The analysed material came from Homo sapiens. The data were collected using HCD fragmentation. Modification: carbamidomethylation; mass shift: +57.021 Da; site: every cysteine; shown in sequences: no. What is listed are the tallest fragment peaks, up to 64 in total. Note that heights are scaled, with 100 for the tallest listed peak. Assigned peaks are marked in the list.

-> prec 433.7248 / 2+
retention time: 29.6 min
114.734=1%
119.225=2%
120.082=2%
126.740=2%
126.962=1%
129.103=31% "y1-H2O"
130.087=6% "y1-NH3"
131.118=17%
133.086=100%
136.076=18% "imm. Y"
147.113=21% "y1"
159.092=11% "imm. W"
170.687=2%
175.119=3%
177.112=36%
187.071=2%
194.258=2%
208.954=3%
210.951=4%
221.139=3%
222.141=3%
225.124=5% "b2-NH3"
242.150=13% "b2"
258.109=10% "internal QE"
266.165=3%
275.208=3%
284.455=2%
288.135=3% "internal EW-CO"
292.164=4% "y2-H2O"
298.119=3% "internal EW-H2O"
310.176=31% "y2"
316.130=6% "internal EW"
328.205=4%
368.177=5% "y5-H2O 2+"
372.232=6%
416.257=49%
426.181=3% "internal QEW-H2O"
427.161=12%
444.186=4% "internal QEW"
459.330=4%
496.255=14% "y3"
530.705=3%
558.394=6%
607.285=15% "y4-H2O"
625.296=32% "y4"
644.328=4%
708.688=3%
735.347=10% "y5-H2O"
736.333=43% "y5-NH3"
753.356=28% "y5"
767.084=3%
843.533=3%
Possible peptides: {"LQEWYK": 0.50, "IQEWYK": 0.50}
Leucine and isoleucine cannot be told apart here.
Observed mass: 865.435 Da